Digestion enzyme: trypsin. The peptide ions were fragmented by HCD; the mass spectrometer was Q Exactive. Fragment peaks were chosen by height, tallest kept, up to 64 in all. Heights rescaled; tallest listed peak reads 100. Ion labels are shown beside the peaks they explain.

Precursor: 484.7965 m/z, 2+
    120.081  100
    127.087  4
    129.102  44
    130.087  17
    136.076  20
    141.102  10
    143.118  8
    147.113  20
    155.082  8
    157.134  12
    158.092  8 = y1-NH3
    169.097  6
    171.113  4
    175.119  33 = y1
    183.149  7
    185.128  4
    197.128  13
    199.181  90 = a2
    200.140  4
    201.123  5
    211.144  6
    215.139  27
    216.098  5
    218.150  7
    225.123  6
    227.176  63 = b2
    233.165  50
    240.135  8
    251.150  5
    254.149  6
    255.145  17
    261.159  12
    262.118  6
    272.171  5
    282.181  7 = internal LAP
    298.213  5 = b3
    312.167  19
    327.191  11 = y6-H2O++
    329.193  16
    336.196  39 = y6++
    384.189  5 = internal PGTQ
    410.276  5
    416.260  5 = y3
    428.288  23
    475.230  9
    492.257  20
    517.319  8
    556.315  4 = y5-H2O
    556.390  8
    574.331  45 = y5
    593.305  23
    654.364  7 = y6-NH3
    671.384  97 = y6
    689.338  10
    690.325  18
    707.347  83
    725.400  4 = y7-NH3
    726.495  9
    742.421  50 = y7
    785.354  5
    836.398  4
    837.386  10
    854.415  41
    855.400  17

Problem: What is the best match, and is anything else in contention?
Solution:
1. LLAPGTQLR - very high

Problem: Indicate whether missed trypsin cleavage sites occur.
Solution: Missed cleavages: none.